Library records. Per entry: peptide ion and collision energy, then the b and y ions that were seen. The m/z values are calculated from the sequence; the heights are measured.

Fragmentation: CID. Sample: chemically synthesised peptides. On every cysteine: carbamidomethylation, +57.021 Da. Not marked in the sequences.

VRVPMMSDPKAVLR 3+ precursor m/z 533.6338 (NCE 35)
	(175.119,33) y_1
	(178.126,1) b_3++
	(194.139,1) y_3++
	(256.177,9) b_2
	(288.203,38) y_2
	(292.173,3) b_5++
	(293.705,33) y_5++
	(342.232,1000) y_6++
	(355.245,14) b_3
	(357.693,9) b_6++
	(387.271,103) y_3
	(401.209,13) b_7++
	(443.261,19) y_8++
	(452.298,9) b_4
	(458.309,403) y_4
	(507.249,52) b_9++
	(508.781,14) y_9++
	(571.296,3) b_10++
	(574.302,5) y_10++
	(583.338,32) b_5
	(586.404,117) y_5
	(606.815,11) b_11++
	(622.828,19) y_11++
	(656.349,11) b_12++
	(672.362,29) y_12++
	(683.456,57) y_6
	(712.891,8) b_13++
	(714.379,25) b_6
	(750.413,46) y_13++
	(798.483,8) y_7
	(801.411,11) b_7
	(885.515,10) y_8
	(916.438,576) b_8
	(1013.491,1) b_9
	(1016.556,3) y_9
	(1141.586,1) b_10

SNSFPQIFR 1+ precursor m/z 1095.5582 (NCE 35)
	(322.187,63) y_2
	(435.271,103) y_3
	(436.183,34) b_4
	(533.235,24) b_5
	(563.330,74) y_4
	(660.383,1000) y_5
	(661.294,154) b_6
	(774.378,169) b_7
	(807.451,748) y_6
	(894.483,596) y_7
	(921.446,73) b_8
	(1008.526,104) y_8

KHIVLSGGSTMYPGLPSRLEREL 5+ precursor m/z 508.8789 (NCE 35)
	(160.109,1) b_4+++
	(190.126,1) b_3++
	(209.126,2) y_3++
	(226.815,3) b_6+++
	(239.660,2) b_4++
	(261.145,2) y_2
	(264.829,1) b_8+++
	(266.161,1) b_2
	(296.202,4) b_5++
	(327.522,4) b_10+++
	(330.190,3) y_5++
	(333.858,11) y_8+++
	(339.719,3) b_6++
	(368.229,4) b_7++
	(371.202,11) b_11+++
	(371.552,11) y_9+++
	(379.245,5) b_3
	(390.559,3) y_10+++
	(396.740,9) b_8++
	(408.240,5) y_6++
	(417.246,10) y_3
	(422.910,854) y_11+++
	(425.557,144) b_12+++
	(440.256,6) b_9++
	(457.908,21) b_13+++
	(477.265,158) y_12+++
	(490.780,41) b_10++
	(500.283,171) y_8++
	(514.610,13) b_15+++
	(546.288,4) y_4
	(554.628,2) y_14+++
	(556.300,488) b_11++
	(556.825,380) y_9++
	(575.971,4) b_17+++
	(583.638,9) y_15+++
	(585.336,69) y_10++
	(591.398,10) b_5
	(621.652,13) y_17+++
	(633.862,1000) y_11++
	(637.832,470) b_12++
	(659.372,7) y_5
	(665.700,4) b_19+++
	(678.430,34) b_6
	(686.358,6) b_13++
	(688.358,12) y_19+++
	(714.869,126) b_14++
	(715.394,126) y_12++
	(721.381,1) y_20+++
	(735.451,3) b_7
	(759.075,2) y_21+++
	(760.748,4) b_21+++
	(771.411,7) b_15++
	(780.914,4) y_13++
	(792.473,2) b_8
	(815.473,2) y_6
	(831.438,17) y_14++
	(863.453,1) b_17++
	(879.505,1) b_9
	(902.505,1) y_7
	(903.464,2) y_16++
	(941.504,1) b_18++
	(975.491,1) y_18++
	(980.552,3) b_10
	(1062.567,1) b_20++
	(1081.567,1) y_20++
	(1111.593,1) b_11
	(1112.642,1) y_9
	(1169.664,1) y_10
	(1274.656,1) b_12

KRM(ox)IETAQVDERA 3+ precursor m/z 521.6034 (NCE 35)
	(188.103,2) y_3++
	(246.156,88) y_2
	(273.165,37) b_4++
	(285.203,25) b_2
	(295.151,21) y_5++
	(337.686,79) b_5++
	(359.180,63) y_6++
	(375.199,777) y_3
	(388.210,152) b_6++
	(423.729,257) b_7++
	(432.239,106) b_3
	(445.222,70) y_8++
	(487.758,445) b_8++
	(490.226,658) y_4
	(537.292,127) b_9++
	(545.323,56) b_4
	(566.286,15) y_10++
	(589.294,642) y_5
	(594.806,1000) b_10++
	(639.803,23) y_11++
	(659.327,112) b_11++
	(674.365,100) b_5
	(717.353,462) y_6
	(737.378,348) b_12++
	(775.413,23) b_6
	(788.390,105) y_7
	(846.450,76) b_7
	(889.437,67) y_8
	(974.509,21) b_8
	(1018.480,3) y_9

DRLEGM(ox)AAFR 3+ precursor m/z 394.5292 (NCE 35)
	(175.119,230) y_1
	(193.113,2) b_3++
	(197.116,71) y_3++
	(232.634,112) y_4++
	(257.635,20) b_4++
	(272.135,51) b_2
	(286.145,40) b_5++
	(306.152,237) y_5++
	(322.187,339) y_2
	(334.663,220) y_6++
	(359.663,1000) b_6++
	(385.219,813) b_3
	(393.224,14) y_3
	(395.182,2) b_7++
	(399.184,20) y_7++
	(430.700,208) b_8++
	(455.726,49) y_8++
	(464.262,726) y_4
	(504.234,65) b_9++
	(514.262,187) b_4
	(533.777,32) y_9++
	(571.283,139) b_5
	(611.297,12) y_5
	(668.318,9) y_6
	(718.319,88) b_6
	(789.356,24) b_7
	(860.393,5) b_8

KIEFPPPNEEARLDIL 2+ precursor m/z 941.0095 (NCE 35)
	(360.213,4) y_3
	(371.229,22) b_3
	(462.253,1) b_8++
	(473.297,19) y_4
	(518.297,153) b_4
	(585.312,16) y_10++
	(591.295,4) b_10++
	(615.350,44) b_5
	(629.398,17) y_5
	(633.838,83) y_11++
	(682.364,346) y_12++
	(700.435,82) y_6
	(704.865,26) b_12++
	(712.403,14) b_6
	(755.899,67) y_13++
	(761.407,29) b_13++
	(809.456,71) b_7
	(818.920,370) b_14++
	(820.420,25) y_14++
	(829.478,41) y_7
	(875.462,221) b_15++
	(876.962,22) y_15++
	(923.499,93) b_8
	(958.520,14) y_8
	(1052.541,16) b_9
	(1072.563,11) y_9
	(1169.616,83) y_10
	(1181.584,53) b_10
	(1252.621,14) b_11
	(1266.669,278) y_11
	(1363.722,1000) y_12
	(1408.722,1) b_12
	(1510.790,102) y_13
	(1521.806,2) b_13
	(1636.833,2) b_14
	(1639.833,51) y_14
	(1752.917,18) y_15

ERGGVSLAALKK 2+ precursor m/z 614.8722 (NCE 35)
	(275.208,83) y_2
	(286.151,33) b_2
	(293.651,4) b_6++
	(322.229,8) y_6++
	(343.172,16) b_3
	(350.193,8) b_7++
	(385.711,48) b_8++
	(388.292,99) y_3
	(400.194,18) b_4
	(415.279,15) y_8++
	(421.230,74) b_9++
	(459.329,452) y_4
	(472.300,49) y_10++
	(499.262,62) b_5
	(530.366,80) y_5
	(541.819,75) b_11++
	(550.351,1000) y_11++
	(586.294,87) b_6
	(643.450,17) y_6
	(699.378,62) b_7
	(730.482,49) y_7
	(770.416,190) b_8
	(829.551,13) y_8
	(841.453,403) b_9
	(886.572,15) y_9
	(943.594,80) y_10
	(954.537,969) b_10
	(1082.632,420) b_11
	(1099.695,15) y_11

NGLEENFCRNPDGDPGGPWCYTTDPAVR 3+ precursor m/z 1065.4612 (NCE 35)
	(345.224,2) y_3
	(380.203,3) y_7++
	(414.198,14) b_4
	(442.277,319) y_4
	(461.735,2) y_8++
	(543.241,10) b_5
	(557.304,35) y_5
	(657.284,9) b_6
	(658.352,43) y_6
	(683.316,88) y_11++
	(711.827,24) y_12++
	(723.807,10) b_12++
	(740.338,8) y_13++
	(752.318,15) b_13++
	(759.400,90) y_7
	(788.864,1000) y_14++
	(804.352,13) b_7
	(809.831,76) b_14++
	(846.378,41) y_15++
	(858.358,14) b_15++
	(874.888,94) y_16++
	(886.868,22) b_16++
	(915.379,77) b_17++
	(922.463,99) y_8
	(932.402,19) y_17++
	(963.905,17) b_18++
	(964.383,21) b_8
	(980.928,243) y_18++
	(1037.950,78) y_19++
	(1056.945,40) b_19++
	(1082.494,105) y_9
	(1116.000,25) y_20++
	(1120.484,73) b_9
	(1196.016,49) y_21++
	(1218.492,81) b_21++
	(1234.527,157) b_10
	(1268.573,33) y_10
	(1269.016,33) b_22++
	(1269.550,84) y_22++
	(1319.540,29) b_23++
	(1326.571,49) y_23++
	(1365.626,67) y_11
	(1377.053,238) b_24++
	(1391.093,39) y_24++
	(1422.647,30) y_12
	(1425.580,7) b_25++
	(1446.607,79) b_12
	(1455.614,68) y_25++
	(1461.098,11) b_26++
	(1479.669,15) y_13
	(1503.628,37) b_13
	(1512.156,16) y_26++
	(1576.721,124) y_14
	(1618.655,344) b_14
	(1691.748,6) y_15
	(1748.770,12) y_16
	(1772.729,10) b_16
	(1829.751,29) b_17
	(1863.797,2) y_17
	(1926.803,2) b_18
	(1960.849,1) y_18

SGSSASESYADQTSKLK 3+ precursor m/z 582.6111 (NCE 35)
	(194.650,1) y_3++
	(232.093,37) b_3
	(238.166,2) y_4++
	(260.197,6) y_2
	(288.689,2) y_5++
	(319.125,15) b_4
	(352.719,18) y_6++
	(388.292,3) y_3
	(390.162,28) b_5
	(410.232,11) y_7++
	(445.751,10) y_8++
	(475.324,6) y_4
	(527.282,18) y_9++
	(570.798,1000) y_10++
	(606.237,2) b_7
	(635.320,75) y_11++
	(678.836,651) y_12++
	(693.269,1) b_8
	(704.430,13) y_6
	(714.354,540) y_13++
	(743.818,4) b_15++
	(757.870,772) y_14++
	(800.360,9) b_16++
	(801.386,904) y_15++
	(819.457,10) y_7
	(829.897,138) y_16++
	(856.332,1) b_9
	(890.494,4) y_8
	(927.369,1) b_10
	(1042.396,1) b_11
	(1053.557,1) y_9
	(1140.589,1) y_10
	(1170.455,1) b_12